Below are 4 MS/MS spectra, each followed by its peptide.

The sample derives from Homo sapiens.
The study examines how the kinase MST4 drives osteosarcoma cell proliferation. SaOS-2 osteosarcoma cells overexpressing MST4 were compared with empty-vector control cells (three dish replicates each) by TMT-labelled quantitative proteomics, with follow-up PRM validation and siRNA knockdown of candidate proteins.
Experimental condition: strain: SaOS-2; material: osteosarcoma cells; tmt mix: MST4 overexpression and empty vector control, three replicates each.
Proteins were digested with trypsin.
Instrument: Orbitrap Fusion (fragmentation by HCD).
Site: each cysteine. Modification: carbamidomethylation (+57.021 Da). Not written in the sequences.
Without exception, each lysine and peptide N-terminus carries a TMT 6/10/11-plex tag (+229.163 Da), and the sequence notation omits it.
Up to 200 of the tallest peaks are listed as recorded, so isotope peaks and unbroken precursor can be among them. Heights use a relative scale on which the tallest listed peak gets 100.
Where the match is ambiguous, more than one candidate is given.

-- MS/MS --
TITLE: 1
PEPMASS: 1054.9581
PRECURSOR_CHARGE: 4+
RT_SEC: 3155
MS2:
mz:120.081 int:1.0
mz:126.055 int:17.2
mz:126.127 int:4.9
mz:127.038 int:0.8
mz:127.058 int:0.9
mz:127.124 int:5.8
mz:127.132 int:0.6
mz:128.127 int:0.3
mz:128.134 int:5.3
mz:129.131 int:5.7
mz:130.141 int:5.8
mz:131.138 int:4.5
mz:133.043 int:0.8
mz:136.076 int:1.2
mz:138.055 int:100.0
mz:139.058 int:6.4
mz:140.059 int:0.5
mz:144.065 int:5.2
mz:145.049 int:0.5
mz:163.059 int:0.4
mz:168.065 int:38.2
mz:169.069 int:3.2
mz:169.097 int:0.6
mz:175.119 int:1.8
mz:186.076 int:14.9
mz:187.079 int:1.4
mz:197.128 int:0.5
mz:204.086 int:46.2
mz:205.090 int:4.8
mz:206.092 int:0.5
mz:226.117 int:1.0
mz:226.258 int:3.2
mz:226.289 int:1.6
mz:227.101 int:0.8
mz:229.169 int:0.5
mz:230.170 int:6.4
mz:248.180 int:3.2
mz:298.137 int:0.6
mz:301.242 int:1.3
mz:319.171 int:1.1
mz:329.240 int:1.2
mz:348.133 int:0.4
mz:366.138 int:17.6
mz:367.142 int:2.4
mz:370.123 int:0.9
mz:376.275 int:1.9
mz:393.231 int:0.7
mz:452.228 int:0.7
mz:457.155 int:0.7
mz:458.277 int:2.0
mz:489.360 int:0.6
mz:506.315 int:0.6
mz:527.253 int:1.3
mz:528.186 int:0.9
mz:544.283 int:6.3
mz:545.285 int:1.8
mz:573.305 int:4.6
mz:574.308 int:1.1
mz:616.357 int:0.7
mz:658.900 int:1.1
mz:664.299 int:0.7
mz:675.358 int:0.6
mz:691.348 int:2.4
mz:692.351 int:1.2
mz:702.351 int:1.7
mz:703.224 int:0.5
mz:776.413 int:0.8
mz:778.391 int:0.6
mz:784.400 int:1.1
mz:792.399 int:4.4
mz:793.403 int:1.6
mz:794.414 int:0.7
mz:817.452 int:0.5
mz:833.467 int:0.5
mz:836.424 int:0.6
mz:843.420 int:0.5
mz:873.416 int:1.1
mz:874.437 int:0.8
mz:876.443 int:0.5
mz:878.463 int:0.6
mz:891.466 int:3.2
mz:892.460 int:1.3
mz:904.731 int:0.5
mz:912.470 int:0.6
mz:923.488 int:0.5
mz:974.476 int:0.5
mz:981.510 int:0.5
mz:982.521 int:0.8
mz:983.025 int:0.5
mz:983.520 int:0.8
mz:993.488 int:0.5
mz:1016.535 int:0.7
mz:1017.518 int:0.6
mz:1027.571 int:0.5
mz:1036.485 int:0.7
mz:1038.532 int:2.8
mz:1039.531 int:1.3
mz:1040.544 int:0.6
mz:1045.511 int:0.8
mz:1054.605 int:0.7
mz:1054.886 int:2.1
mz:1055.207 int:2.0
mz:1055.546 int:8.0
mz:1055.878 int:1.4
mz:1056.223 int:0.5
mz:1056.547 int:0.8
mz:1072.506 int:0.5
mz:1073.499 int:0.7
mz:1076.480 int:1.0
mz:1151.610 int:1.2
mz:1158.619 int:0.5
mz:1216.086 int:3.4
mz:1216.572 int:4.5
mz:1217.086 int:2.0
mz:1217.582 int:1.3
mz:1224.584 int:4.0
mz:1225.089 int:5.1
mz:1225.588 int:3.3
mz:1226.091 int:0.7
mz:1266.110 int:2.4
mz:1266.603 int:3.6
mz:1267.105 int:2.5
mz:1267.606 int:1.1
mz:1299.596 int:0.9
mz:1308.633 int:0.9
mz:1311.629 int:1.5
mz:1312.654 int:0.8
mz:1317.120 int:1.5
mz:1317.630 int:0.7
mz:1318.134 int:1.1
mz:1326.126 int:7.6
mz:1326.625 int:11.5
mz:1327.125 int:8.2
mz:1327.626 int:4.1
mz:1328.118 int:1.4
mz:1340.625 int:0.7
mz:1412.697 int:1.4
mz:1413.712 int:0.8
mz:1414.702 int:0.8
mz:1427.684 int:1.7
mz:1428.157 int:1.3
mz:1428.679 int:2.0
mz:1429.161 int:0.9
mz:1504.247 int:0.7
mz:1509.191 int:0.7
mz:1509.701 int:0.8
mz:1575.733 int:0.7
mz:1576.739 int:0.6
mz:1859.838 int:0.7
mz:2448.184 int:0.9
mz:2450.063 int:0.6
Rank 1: VEDEGNYTCLFVTFPQGSR, glycosylated (about 1769 Da of glycan, composition uncertain) - 90%
Matched peaks: 175.119 (y1 +R), 319.171 (y3 +GS), 544.283 (y5 +PQ), 691.348 (y6 +F), 792.399 (y7 +T), 891.466 (y8 +V), 1038.532 (y9 +F), 1151.610 (y10 +L), 1311.629 (y11 +C), 1412.697 (y12 +T), 329.240 (b1 +V), 458.277 (b2 +E), 573.305 (b3 +D), 702.351 (b4 +E), 873.416 (b6 +GN), 527.253 (y5-NH3), 301.242 (a1), 138.055 (ox HexNAc fragment), 144.065 (ox HexNAc fragment), 168.065 (ox HexNAc-2H2O), 186.076 (ox HexNAc-H2O), 204.086 (ox HexNAc), 366.138 (ox HexHexNAc), 1224.584 (Y0(2+)), 1326.126 (Y1(2+)), 1427.684 (Y2(2+)), 226.117 (internal PQ), 133.043 (immonium C(cam)), 136.076 (immonium Y), 230.170 (tag ion), 126.127 (reporter), 127.124 (reporter), 127.132 (reporter), 128.127 (reporter), 128.134 (reporter), 129.131 (reporter), 130.141 (reporter), 131.138 (reporter), 139.058 (ox HexNAc fragment 13C), 169.069 (ox HexNAc-2H2O 13C), 187.079 (ox HexNAc-H2O 13C), 205.090 (ox HexNAc 13C), 206.092 (ox HexNAc 13C2), 367.142 (ox HexHexNAc 13C), 545.285 (y5 13C), 574.308 (b3 13C), 692.351 (y6 13C), 793.403 (y7 13C), 794.414 (y7 13C2), 1039.531 (y9 13C), 1225.089 (Y0(2+) 13C), 1225.588 (Y0(2+) 13C2), 1226.091 (Y0(2+) 13C3), 1326.625 (Y1(2+) 13C), 1327.125 (Y1(2+) 13C2), 1327.626 (Y1(2+) 13C3), 1413.712 (y12 13C)

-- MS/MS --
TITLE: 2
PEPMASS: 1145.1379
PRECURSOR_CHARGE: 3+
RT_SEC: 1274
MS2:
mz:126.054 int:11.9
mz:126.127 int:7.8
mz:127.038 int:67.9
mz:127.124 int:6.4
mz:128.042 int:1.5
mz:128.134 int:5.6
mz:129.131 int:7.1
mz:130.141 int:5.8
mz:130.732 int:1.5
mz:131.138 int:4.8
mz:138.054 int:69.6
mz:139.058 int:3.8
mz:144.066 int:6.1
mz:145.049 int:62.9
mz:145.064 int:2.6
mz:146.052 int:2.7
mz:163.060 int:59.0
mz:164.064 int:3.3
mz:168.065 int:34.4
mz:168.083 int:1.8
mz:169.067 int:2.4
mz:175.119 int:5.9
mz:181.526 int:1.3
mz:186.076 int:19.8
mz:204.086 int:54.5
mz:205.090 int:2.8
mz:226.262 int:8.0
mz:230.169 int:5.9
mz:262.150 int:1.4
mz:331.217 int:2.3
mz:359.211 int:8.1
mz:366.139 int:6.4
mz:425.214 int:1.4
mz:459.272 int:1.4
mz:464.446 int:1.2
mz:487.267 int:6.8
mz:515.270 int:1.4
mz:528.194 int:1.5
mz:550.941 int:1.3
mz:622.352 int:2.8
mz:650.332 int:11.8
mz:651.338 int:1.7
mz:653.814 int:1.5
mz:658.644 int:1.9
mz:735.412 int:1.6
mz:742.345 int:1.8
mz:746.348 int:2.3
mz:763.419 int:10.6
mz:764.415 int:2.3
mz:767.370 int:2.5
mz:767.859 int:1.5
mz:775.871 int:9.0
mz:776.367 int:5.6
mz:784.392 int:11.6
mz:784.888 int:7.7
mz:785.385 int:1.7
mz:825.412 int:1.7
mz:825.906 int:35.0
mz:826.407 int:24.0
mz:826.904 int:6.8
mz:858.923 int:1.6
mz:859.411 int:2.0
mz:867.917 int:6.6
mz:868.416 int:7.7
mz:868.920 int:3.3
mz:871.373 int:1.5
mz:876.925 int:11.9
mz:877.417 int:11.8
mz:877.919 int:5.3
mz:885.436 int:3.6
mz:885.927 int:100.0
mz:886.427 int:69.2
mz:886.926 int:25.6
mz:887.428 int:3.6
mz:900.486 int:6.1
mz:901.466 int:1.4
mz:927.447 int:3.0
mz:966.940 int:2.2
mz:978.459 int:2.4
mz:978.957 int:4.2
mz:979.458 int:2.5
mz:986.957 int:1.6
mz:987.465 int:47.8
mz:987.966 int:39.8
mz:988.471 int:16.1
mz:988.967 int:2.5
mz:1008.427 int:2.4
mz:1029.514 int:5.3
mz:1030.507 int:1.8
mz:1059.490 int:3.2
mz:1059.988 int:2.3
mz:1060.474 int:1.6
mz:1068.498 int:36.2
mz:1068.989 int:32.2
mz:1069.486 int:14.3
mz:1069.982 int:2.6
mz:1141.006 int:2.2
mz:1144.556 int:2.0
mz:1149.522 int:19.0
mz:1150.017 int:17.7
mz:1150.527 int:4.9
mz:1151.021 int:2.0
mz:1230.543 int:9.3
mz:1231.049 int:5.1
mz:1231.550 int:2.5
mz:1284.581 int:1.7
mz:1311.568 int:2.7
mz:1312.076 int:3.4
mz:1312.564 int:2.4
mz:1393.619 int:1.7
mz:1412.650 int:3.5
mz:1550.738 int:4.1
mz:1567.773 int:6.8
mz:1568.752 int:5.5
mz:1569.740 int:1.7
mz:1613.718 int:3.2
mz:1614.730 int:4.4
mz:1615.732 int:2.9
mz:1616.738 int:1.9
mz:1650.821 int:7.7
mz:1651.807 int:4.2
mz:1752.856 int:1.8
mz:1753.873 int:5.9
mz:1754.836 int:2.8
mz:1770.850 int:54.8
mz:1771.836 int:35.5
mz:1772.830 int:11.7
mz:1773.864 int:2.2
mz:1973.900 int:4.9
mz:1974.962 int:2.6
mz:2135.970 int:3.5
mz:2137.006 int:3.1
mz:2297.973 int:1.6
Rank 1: EQYIHEN[Glycan:HexNAc2Hex9]YSR isolated at M+1 - 90%
Matched peaks: 175.119 (y1 +R), 262.150 (y2 +S), 425.214 (y3 +Y), 359.211 (b1 +E), 487.267 (b2 +Q), 650.332 (b3 +Y), 763.419 (b4 +I), 900.486 (b5 +H), 1029.514 (b6 +E), 653.814 (b8(2+) +NY), 331.217 (a1), 459.272 (a2), 138.054 (ox HexNAc fragment), 144.066 (ox HexNAc fragment), 168.065 (ox HexNAc-2H2O), 186.076 (ox HexNAc-H2O), 204.086 (ox HexNAc), 366.139 (ox HexHexNAc), 528.194 (ox Hex2HexNAc), 658.644 (Y2(3+)), 784.392 (Y0(2+)), 885.927 (Y1(2+)), 987.465 (Y2(2+)), 1068.498 (Y3(2+)), 1149.522 (Y4(2+)), 1230.543 (Y5(2+)), 1567.773 (Y0), 1770.850 (Y1), 1973.900 (Y2), 2135.970 (Y3), 230.169 (tag ion), 126.127 (reporter), 127.124 (reporter), 128.134 (reporter), 129.131 (reporter), 130.141 (reporter), 131.138 (reporter), 139.058 (ox HexNAc fragment 13C), 169.067 (ox HexNAc-2H2O 13C), 205.090 (ox HexNAc 13C), 651.338 (b3 13C), 784.888 (Y0(2+) 13C), 785.385 (Y0(2+) 13C2), 886.427 (Y1(2+) 13C), 886.926 (Y1(2+) 13C2), 887.428 (Y1(2+) 13C3), 987.966 (Y2(2+) 13C), 988.471 (Y2(2+) 13C2), 988.967 (Y2(2+) 13C3), 1150.017 (Y4(2+) 13C), 1150.527 (Y4(2+) 13C2), 1151.021 (Y4(2+) 13C3), 1231.049 (Y5(2+) 13C), 1231.550 (Y5(2+) 13C2)

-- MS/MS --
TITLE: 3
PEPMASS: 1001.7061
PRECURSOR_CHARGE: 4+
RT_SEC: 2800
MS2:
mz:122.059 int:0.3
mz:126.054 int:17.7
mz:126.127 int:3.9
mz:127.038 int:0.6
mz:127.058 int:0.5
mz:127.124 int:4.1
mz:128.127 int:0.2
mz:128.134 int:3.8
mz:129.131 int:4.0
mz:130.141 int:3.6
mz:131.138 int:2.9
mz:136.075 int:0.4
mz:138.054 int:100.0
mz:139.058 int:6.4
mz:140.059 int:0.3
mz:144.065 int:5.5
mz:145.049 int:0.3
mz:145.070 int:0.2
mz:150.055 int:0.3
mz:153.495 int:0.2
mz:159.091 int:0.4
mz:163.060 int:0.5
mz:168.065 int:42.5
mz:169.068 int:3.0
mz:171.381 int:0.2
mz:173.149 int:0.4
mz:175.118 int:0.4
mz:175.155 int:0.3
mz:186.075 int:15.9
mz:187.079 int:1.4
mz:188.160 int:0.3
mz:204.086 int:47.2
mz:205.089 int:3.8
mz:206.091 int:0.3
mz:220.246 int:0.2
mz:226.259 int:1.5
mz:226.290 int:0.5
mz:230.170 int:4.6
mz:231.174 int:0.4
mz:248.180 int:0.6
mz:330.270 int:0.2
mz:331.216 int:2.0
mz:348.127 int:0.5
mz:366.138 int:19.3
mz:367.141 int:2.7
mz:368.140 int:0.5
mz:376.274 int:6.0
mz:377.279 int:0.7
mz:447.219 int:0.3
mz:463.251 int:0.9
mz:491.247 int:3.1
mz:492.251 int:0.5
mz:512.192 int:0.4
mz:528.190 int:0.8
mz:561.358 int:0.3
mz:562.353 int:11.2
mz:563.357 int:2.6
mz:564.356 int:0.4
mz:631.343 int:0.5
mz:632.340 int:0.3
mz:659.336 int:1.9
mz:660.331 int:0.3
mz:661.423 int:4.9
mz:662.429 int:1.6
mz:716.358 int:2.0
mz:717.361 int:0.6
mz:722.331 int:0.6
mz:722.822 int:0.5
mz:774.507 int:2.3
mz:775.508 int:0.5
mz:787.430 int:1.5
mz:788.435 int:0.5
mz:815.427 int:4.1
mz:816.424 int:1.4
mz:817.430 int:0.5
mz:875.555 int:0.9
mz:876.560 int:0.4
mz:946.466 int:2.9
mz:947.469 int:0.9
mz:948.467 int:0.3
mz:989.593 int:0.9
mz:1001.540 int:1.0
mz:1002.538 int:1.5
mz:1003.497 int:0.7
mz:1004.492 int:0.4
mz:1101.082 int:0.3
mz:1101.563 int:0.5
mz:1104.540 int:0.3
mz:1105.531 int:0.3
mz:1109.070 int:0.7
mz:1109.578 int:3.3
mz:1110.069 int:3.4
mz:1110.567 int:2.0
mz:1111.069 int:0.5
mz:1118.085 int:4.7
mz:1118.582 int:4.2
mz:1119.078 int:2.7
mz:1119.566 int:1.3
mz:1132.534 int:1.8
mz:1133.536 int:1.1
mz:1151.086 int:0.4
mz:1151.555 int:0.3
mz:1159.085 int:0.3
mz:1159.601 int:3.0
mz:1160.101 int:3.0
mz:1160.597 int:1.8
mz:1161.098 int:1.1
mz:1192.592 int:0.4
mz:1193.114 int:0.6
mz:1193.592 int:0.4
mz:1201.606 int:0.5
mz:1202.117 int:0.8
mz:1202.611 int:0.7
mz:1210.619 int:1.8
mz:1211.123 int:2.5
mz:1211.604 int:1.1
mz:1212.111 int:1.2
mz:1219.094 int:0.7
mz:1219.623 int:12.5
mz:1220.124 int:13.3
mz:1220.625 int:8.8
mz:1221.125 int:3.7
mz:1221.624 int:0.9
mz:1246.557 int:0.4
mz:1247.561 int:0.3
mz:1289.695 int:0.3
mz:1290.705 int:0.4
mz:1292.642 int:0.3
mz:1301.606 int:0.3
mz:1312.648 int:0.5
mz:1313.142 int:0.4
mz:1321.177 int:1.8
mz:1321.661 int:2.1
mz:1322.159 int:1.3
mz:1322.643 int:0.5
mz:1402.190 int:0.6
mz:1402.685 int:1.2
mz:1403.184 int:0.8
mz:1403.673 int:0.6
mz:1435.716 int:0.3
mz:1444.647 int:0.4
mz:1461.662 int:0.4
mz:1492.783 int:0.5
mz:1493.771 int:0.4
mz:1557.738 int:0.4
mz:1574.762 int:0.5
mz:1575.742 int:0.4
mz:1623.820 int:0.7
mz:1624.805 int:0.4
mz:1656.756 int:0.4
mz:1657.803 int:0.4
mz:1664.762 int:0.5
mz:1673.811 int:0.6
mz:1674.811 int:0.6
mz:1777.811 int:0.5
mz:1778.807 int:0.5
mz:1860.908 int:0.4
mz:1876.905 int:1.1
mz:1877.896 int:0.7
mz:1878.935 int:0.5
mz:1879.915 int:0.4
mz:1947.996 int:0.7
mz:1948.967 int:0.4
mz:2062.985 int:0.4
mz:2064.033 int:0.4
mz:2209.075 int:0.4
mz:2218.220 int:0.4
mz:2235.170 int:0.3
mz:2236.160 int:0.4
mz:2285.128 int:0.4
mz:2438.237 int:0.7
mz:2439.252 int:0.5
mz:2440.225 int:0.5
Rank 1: TCPAGVMGENNTLVWK with an N-glycan of about 1769 Da, composition not settled - 90%
Matched peaks: 376.274 (y1 +K), 562.353 (y2 +W), 661.423 (y3 +V), 774.507 (y4 +L), 331.216 (b1 +T), 491.247 (b2 +C), 659.336 (b4 +PA), 716.358 (b5 +G), 815.427 (b6 +V), 946.466 (b7 +M), 1132.534 (b9 +GE), 631.343 (a4), 787.430 (a6), 1104.540 (a9), 138.054 (ox HexNAc fragment), 144.065 (ox HexNAc fragment), 168.065 (ox HexNAc-2H2O), 186.075 (ox HexNAc-H2O), 204.086 (ox HexNAc), 366.138 (ox HexHexNAc), 1118.085 (Y0(2+)), 1219.623 (Y1(2+)), 230.170 (tag ion), 126.127 (reporter), 127.124 (reporter), 128.127 (reporter), 128.134 (reporter), 129.131 (reporter), 130.141 (reporter), 131.138 (reporter), 139.058 (ox HexNAc fragment 13C), 145.070 (ox HexNAc fragment 13C), 169.068 (ox HexNAc-2H2O 13C), 187.079 (ox HexNAc-H2O 13C), 205.089 (ox HexNAc 13C), 206.091 (ox HexNAc 13C2), 231.174 (tag ion 13C), 367.141 (ox HexHexNAc 13C), 377.279 (y1 13C), 492.251 (b2 13C), 563.357 (y2 13C), 564.356 (y2 13C2), 632.340 (a4 13C), 662.429 (y3 13C), 717.361 (b5 13C), 775.508 (y4 13C), 788.435 (a6 13C), 816.424 (b6 13C), 817.430 (b6 13C2), 947.469 (b7 13C), 948.467 (b7 13C2), 1118.582 (Y0(2+) 13C), 1119.078 (Y0(2+) 13C2), 1133.536 (b9 13C), 1220.124 (Y1(2+) 13C), 1220.625 (Y1(2+) 13C2), 1221.125 (Y1(2+) 13C3)

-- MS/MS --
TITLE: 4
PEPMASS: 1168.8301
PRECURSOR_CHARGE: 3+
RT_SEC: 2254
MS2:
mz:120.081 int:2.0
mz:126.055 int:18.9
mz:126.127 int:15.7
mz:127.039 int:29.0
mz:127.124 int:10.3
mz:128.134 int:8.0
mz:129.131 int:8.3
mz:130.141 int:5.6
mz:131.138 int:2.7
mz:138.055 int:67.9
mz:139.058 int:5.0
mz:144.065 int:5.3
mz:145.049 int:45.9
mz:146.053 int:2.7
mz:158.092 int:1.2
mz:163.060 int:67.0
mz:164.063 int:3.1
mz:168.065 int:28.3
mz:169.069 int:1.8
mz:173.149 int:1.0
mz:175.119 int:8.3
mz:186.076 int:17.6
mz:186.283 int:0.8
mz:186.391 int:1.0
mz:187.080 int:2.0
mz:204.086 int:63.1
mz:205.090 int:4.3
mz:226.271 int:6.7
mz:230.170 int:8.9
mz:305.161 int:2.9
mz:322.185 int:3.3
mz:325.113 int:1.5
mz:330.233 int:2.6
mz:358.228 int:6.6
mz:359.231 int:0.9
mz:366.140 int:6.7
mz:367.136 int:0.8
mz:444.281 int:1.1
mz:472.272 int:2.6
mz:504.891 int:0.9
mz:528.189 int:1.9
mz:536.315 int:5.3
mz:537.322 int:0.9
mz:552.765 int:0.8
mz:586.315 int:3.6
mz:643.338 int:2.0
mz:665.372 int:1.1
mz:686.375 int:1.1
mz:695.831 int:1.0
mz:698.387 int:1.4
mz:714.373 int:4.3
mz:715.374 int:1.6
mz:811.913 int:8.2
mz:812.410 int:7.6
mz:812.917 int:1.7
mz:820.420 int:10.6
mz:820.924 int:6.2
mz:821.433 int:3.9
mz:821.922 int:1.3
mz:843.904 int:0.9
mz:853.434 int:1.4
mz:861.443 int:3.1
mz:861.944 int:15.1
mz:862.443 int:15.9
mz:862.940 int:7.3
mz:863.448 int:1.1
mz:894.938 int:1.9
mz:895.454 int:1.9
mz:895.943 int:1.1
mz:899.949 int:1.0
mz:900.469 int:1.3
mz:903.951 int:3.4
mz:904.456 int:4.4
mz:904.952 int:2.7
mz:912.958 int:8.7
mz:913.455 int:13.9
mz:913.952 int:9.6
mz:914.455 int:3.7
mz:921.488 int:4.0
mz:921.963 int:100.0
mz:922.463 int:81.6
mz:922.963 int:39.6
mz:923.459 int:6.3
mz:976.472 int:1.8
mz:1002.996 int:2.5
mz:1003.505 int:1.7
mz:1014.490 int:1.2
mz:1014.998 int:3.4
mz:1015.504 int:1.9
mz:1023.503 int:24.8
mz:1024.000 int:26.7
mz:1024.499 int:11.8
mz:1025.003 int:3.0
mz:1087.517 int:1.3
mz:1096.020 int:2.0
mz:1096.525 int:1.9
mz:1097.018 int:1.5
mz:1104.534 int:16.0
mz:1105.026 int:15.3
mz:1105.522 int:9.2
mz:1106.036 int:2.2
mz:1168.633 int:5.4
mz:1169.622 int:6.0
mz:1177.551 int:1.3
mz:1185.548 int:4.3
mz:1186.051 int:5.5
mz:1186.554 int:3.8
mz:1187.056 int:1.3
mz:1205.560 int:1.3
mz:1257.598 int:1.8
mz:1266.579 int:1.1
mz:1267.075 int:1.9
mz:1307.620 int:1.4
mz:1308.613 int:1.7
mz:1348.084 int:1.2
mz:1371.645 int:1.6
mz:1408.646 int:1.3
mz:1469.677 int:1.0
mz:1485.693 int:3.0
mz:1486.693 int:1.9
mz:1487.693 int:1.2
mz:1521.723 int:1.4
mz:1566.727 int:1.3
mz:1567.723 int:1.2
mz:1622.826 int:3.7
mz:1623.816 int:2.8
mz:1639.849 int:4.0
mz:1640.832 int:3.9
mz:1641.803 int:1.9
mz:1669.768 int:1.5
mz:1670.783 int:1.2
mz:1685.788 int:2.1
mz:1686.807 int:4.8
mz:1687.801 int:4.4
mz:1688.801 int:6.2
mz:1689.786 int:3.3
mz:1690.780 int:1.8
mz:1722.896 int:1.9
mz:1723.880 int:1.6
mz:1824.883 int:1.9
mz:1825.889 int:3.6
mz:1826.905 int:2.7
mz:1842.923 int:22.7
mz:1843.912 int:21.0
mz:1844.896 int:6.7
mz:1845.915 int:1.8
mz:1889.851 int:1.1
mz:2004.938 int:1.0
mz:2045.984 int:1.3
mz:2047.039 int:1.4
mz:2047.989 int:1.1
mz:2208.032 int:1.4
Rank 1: QNNGAFN[Glycan:HexNAc2Hex9]ETLFR - 90%
Matched peaks: 175.119 (y1 +R), 322.185 (y2 +F), 536.315 (y4 +TL), 665.372 (y5 +E), 358.228 (b1 +Q), 472.272 (b2 +N), 586.315 (b3 +N), 643.338 (b4 +G), 714.373 (b5 +A), 861.443 (b6 +F), 1104.534 (b8 +NE), 1205.560 (b9 +T), 158.092 (y1-NH3), 305.161 (y2-NH3), 1087.517 (b8-NH3), 330.233 (a1), 444.281 (a2), 686.375 (a5), 138.055 (ox HexNAc fragment), 144.065 (ox HexNAc fragment), 168.065 (ox HexNAc-2H2O), 186.076 (ox HexNAc-H2O), 204.086 (ox HexNAc), 366.140 (ox HexHexNAc), 528.189 (ox Hex2HexNAc), 820.420 (Y0(2+)), 921.963 (Y1(2+)), 1023.503 (Y2(2+)), 1185.548 (Y4(2+)), 1266.579 (Y5(2+)), 1639.849 (Y0), 1842.923 (Y1), 2045.984 (Y2), 2208.032 (Y3), 120.081 (immonium F), 230.170 (tag ion), 126.127 (reporter), 127.124 (reporter), 128.134 (reporter), 129.131 (reporter), 130.141 (reporter), 131.138 (reporter), 139.058 (ox HexNAc fragment 13C), 169.069 (ox HexNAc-2H2O 13C), 187.080 (ox HexNAc-H2O 13C), 205.090 (ox HexNAc 13C), 359.231 (b1 13C), 537.322 (y4 13C), 715.374 (b5 13C), 820.924 (Y0(2+) 13C), 922.463 (Y1(2+) 13C), 922.963 (Y1(2+) 13C2), 923.459 (Y1(2+) 13C3), 1024.000 (Y2(2+) 13C), 1024.499 (Y2(2+) 13C2), 1025.003 (Y2(2+) 13C3), 1186.051 (Y4(2+) 13C), 1186.554 (Y4(2+) 13C2), 1187.056 (Y4(2+) 13C3), 1267.075 (Y5(2+) 13C), 1843.912 (Y1 13C)